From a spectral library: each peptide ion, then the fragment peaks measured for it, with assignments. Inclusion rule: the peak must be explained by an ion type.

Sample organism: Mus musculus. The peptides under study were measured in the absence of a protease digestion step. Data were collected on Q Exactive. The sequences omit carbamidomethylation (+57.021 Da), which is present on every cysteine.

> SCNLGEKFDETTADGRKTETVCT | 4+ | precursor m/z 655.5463
2532.116 11 "y22"
2372.094 100 "y21"
2258.055 34 "y20"
2144.966 72 "y19"
1958.914 10 "y17"
1830.812 27 "y16"
1683.737 16 "y15"
1568.717 13 "y14"
1439.670 13 "y13"
1338.635 13 "y12"
1237.578 5 "y11"
1051.521 28 "y9"
833.376 4 "y15-H2O++"
791.371 4 "y21+++"
653.638 4 "y17+++"
475.195 8 "b4"
462.236 3 "internal GEKF"
447.201 5 "a4"
414.196 3 "internal NLGE"
362.111 20 "b3"
280.096 56 "y2"
275.080 6 "internal CN"
263.100 3 "internal FD"
262.085 16 "y2-H2O"
260.105 4 "internal VC"
248.069 64 "b2"
228.134 10 "internal NL"
220.074 15 "a2"
201.123 9 "internal TV"
200.139 20 "internal NL-CO"
187.071 3 "internal GE"
183.113 3 "internal TV-H2O"
173.128 6 "internal TV-CO"
159.076 11 "internal GE-CO"
133.043 22 "Imm-C(cam)"
120.080 17 "Imm-F"
120.066 18 "y1"
102.055 9 "y1-H2O"
Probability correct: 99%

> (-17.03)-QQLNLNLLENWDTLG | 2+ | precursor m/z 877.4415
1349.688 7 "b11"
1146.572 3 "b10-NH3"
920.518 6 "b8"
903.494 6 "b8-NH3"
807.435 100 "b7"
790.406 18 "b7-NH3"
694.354 12 "b6"
677.324 11 "b6-NH3"
580.308 88 "b5"
552.315 4 "a5"
545.199 3 "internal ENWD"
543.256 4 "internal LENW"
517.202 5 "internal NWDT"
470.256 5 "internal NLLE"
467.225 42 "b4"
455.260 4 "internal LNLN"
450.197 3 "b4-NH3"
416.158 6 "internal NWD"
403.159 7 "internal WDT"
385.150 8 "internal WDT-H2O"
357.177 5 "internal LEN"
353.181 31 "b3"
342.176 5 "internal NLN"
341.218 8 "internal LNL"
325.186 11 "a3"
302.111 6 "internal WD"
301.129 10 "internal NW"
290.170 5 "y3"
273.134 5 "internal NW-CO"
244.093 5 "internal EN"
243.133 3 "internal LE"
240.097 35 "b2"
228.134 35 "internal LN"
217.081 7 "internal DT"
215.139 15 "internal TL"
212.102 5 "a2"
200.139 7 "internal LN-CO"
199.071 3 "internal DT-H2O"
197.128 3 "internal TL-H2O"
189.123 26 "y2"
187.144 15 "internal TL-CO"
159.091 25 "Imm-W"
Probability correct: 99%

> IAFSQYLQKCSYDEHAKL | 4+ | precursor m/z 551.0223
2016.939 23 "y16"
1869.881 50 "y15"
1851.863 7 "y15-H2O"
1782.836 8 "y14"
1765.815 12 "y14-NH3"
1654.787 42 "y13"
1637.774 4 "y13-NH3"
1491.722 24 "y12"
1361.621 11 "y11-NH3"
1250.580 13 "y10"
1122.486 7 "y9"
962.444 5 "y8"
935.444 5 "y15++"
934.461 5 "b8-NH3"
875.417 4 "y7"
712.357 6 "y6"
624.293 6 "b15+++"
623.968 4 "y15+++"
597.338 6 "y5"
547.292 6 "b5"
468.291 3 "y4"
379.160 5 "internal SQY"
331.234 4 "y3"
277.156 4 "internal YL"
260.196 7 "y2"
249.159 4 "internal YL-CO"
242.149 5 "internal LQ"
235.106 6 "internal FS"
219.113 7 "internal AF"
216.097 13 "internal SQ"
207.112 18 "internal FS-CO"
200.139 7 "internal AK"
191.118 22 "internal AF-CO"
185.128 24 "b2"
157.134 34 "a2"
136.076 50 "Imm-Y"
132.102 10 "y1"
120.081 100 "Imm-F"
110.072 28 "Imm-H"
102.055 15 "Imm-E"
101.070 15 "Imm-Q"
Probability correct: 99%